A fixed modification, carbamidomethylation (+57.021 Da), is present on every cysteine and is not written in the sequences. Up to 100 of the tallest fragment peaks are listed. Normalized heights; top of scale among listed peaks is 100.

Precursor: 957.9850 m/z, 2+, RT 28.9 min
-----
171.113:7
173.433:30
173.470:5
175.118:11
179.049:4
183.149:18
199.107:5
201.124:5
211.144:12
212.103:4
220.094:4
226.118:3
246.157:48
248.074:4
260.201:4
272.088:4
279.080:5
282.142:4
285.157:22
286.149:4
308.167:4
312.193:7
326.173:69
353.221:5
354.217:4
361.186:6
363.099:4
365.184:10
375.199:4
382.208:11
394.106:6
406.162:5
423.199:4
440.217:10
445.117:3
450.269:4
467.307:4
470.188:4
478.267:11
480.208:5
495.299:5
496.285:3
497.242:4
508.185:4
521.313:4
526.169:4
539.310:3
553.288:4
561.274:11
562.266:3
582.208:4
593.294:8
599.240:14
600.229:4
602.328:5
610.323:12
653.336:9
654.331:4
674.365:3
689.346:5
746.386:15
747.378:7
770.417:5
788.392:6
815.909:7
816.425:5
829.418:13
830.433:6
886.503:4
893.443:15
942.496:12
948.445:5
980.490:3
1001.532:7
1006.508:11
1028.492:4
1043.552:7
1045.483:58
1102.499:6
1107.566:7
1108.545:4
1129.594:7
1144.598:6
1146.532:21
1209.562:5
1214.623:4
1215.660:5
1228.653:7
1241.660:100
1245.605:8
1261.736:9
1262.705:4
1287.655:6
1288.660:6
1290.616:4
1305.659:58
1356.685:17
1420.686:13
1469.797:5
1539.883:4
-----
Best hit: IGNPLDPTTIM[Oxidation]GSQIDAR
Estimated probability: 99%
Modifications: oxidation on M11 | Chemical formula: C80H135N23O29S | Calculated monoisotopic mass: 1913.9517 Da | Precursor mass error: +2.0 ppm | Bonds covered: 13 of 17 | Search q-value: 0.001 | Source protein: Aldehyde dehydrogenase (NAD) family protein (aldA, D5RD92) | Location: 315-332 | Protein's organism: Fusobacterium nucleatum | Neutral mass: 1913.955 Da
Annotated peaks: 175.118 (y1), 246.157 (y2), 361.186 (y3), 602.328 (y5), 689.346 (y6), 746.386 (y7), 1006.508 (y9), 1107.566 (y10), 1305.659 (y12), 653.336 (y12^2), 1420.686 (y13), 815.909 (y15^2), 171.113 (b2), 285.157 (b3), 382.208 (b4), 495.299 (b5), 610.323 (b6), 829.418 (y8-CH4SO), 1043.552 (y10-CH4SO), 1144.598 (y11-CH4SO), 1241.660 (y12-CH4SO), 1287.655 (y12-H2O), 1356.685 (y13-CH4SO), 365.184 (b4-NH3), 478.267 (b5-NH3), 593.294 (b6-NH3), 1209.562 (b12-NH3), 354.217 (a4), 326.173 (int(PLD)), 440.217 (int(NPLD)), 1288.660 (y12-H2O+i)

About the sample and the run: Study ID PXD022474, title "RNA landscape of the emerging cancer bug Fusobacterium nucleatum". Species: Fusobacterium nucleatum subsp. nucleatum ATCC 23726. Sample details: strain: ATCC 23726. Peptides were produced with trypsin as the protease. Spectra were recorded on Orbitrap Fusion using HCD fragmentation.